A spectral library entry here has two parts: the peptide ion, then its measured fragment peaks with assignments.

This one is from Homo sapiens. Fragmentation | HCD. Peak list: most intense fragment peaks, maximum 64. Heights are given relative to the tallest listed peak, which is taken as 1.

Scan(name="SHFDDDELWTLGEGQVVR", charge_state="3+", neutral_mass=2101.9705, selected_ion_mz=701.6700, msms=[
    (2022.520,0.019),
    (1466.718,0.028),
    (1246.481,0.022),
    (1228.504,0.058,"b10-H2O"),
    (1146.466,0.019),
    (1100.470,0.020),
    (1099.433,0.125),
    (1026.521,0.057),
    (1026.187,0.018),
    (991.501,0.058),
    (959.379,0.220,"b8"),
    (958.545,0.142,"y9"),
    (941.364,0.052,"b8-H2O"),
    (931.398,0.018),
    (878.421,0.051),
    (857.485,0.217,"y8"),
    (846.294,0.232,"b7"),
    (828.283,0.050,"b7-H2O"),
    (808.409,0.020),
    (744.403,1.000,"y7"),
    (727.372,0.060,"y7-NH3"),
    (717.250,0.086,"b6"),
    (699.240,0.020,"b6-H2O"),
    (687.379,0.154,"y6"),
    (672.360,0.061),
    (671.860,0.024),
    (602.219,0.029,"b5"),
    (570.308,0.016),
    (558.339,0.399,"y5"),
    (502.787,0.016),
    (501.315,0.028,"y4"),
    (373.257,0.072,"y3"),
    (372.168,0.024,"b3"),
    (315.042,0.077),
    (300.158,0.078,"internal LGE"),
    (285.159,0.017,"internal GQV"),
    (274.188,0.069,"y2"),
    (272.160,0.017,"internal TLG"),
    (270.125,0.016),
    (265.119,0.022),
    (257.163,0.015,"y2-NH3"),
    (253.098,0.033),
    (237.124,0.023),
    (225.099,0.134,"b2"),
    (215.140,0.029,"internal TL"),
    (213.087,0.015),
    (208.073,0.022),
    (199.182,0.014),
    (197.106,0.016,"a2"),
    (197.027,0.014),
    (187.145,0.092,"internal TL-CO"),
    (187.088,0.027),
    (187.072,0.032,"internal GE"),
    (179.094,0.017),
    (175.120,0.171,"y1"),
    (171.078,0.019),
    (159.092,0.370,"immonium W"),
    (159.079,0.028),
    (158.094,0.015,"y1-NH3"),
    (136.076,0.020),
    (132.082,0.075),
    (130.066,0.304),
    (120.081,0.032,"immonium F"),
    (110.072,0.017,"immonium H")
])
Estimated confidence: 0.99

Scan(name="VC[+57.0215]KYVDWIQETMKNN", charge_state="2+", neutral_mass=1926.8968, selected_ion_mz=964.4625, msms=[
    (1541.684,0.181),
    (1540.739,0.542,"y12"),
    (1430.660,0.211),
    (1377.610,0.376),
    (1279.559,0.414),
    (1278.574,0.607,"y10"),
    (1180.506,0.216),
    (1163.555,0.616,"y9"),
    (1156.555,0.180),
    (1147.520,0.202),
    (1130.539,0.133),
    (1112.475,0.134),
    (1064.516,0.489,"b8"),
    (979.464,0.139),
    (977.464,0.461,"y8"),
    (966.159,0.219),
    (955.936,0.958,"parent-NH3++"),
    (955.482,0.155),
    (952.446,0.156),
    (951.431,0.158,"b7"),
    (947.926,0.176),
    (942.454,0.138),
    (917.448,0.126),
    (915.427,0.190,"y14++ iso1"),
    (914.933,0.133,"y14++"),
    (913.980,0.121),
    (911.785,0.163),
    (901.444,0.120),
    (898.922,0.404),
    (898.430,0.206,"b14++"),
    (892.959,0.116),
    (887.442,0.194),
    (879.418,0.121),
    (864.394,0.506,"y7"),
    (847.351,0.276,"y7-NH3"),
    (846.389,0.123,"y7-H2O"),
    (834.902,0.221,"y13++"),
    (830.341,0.140),
    (786.400,0.183),
    (765.356,0.766,"b6"),
    (736.326,0.239,"y6"),
    (690.382,0.140),
    (666.611,0.142),
    (650.329,0.545,"b5"),
    (607.284,0.244,"y5"),
    (586.280,0.162),
    (553.268,0.135),
    (551.265,0.815,"b4"),
    (533.255,0.166,"b4-H2O"),
    (506.245,0.208,"y4"),
    (504.054,0.120),
    (388.201,0.431,"b3"),
    (375.198,0.523,"y3"),
    (298.176,0.137),
    (289.134,0.174,"internal C[+57.0215]K"),
    (260.107,1.000,"b2"),
    (247.103,0.126,"y2"),
    (243.079,0.135),
    (232.111,0.177,"a2"),
    (228.134,0.139),
    (216.098,0.131),
    (136.076,0.487,"immonium Y"),
    (129.103,0.974),
    (117.103,0.120)
])
Estimated confidence: 0.99

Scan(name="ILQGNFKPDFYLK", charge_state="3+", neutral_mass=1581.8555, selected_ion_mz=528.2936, msms=[
    (1229.636,0.051),
    (1228.626,0.027,"y10"),
    (1057.560,0.023,"y8"),
    (944.564,0.128),
    (910.504,0.066,"y7"),
    (880.464,0.028),
    (831.482,0.847),
    (782.408,0.356,"y6"),
    (770.350,0.025),
    (735.892,0.147),
    (735.396,0.062,"y12++"),
    (718.395,0.306),
    (685.366,0.026),
    (684.343,0.060),
    (679.351,0.126,"y11++ iso1"),
    (678.850,0.107,"y11++"),
    (670.342,0.271,"y11-NH3++"),
    (669.847,0.148,"y11-H2O++"),
    (663.827,0.026),
    (661.332,0.030),
    (654.321,0.024),
    (651.314,0.050),
    (636.304,0.054,"internal PDFYL"),
    (617.401,0.025),
    (614.825,0.115,"y10++"),
    (607.287,0.060),
    (605.314,0.243),
    (572.295,0.076,"b10-NH3++"),
    (570.330,0.107,"y4"),
    (541.241,0.024),
    (523.219,0.048,"internal PDFY"),
    (504.269,0.027),
    (476.897,0.031),
    (459.209,0.031),
    (440.738,0.048),
    (430.168,0.022),
    (423.259,0.026,"y3"),
    (391.710,0.026,"y6++"),
    (375.226,0.068),
    (360.153,0.031,"internal PDF"),
    (346.125,0.061),
    (342.674,0.023),
    (340.260,0.093),
    (300.130,0.025,"internal QGN"),
    (283.104,0.065),
    (276.171,0.054,"internal FK"),
    (261.160,0.030),
    (260.197,0.252,"y2"),
    (249.123,0.026),
    (242.186,0.022,"y2-H2O"),
    (242.149,0.065,"internal LQ"),
    (233.165,0.078),
    (227.175,0.546,"b2"),
    (227.153,0.027),
    (215.139,0.022),
    (213.086,0.029,"internal PD"),
    (201.124,0.026),
    (199.180,1.000,"a2"),
    (147.113,0.181,"y1"),
    (136.076,0.092,"immonium Y"),
    (131.118,0.031),
    (130.086,0.105,"y1-NH3"),
    (129.102,0.255,"y1-H2O"),
    (120.081,0.234,"immonium F")
])
Estimated confidence: 0.99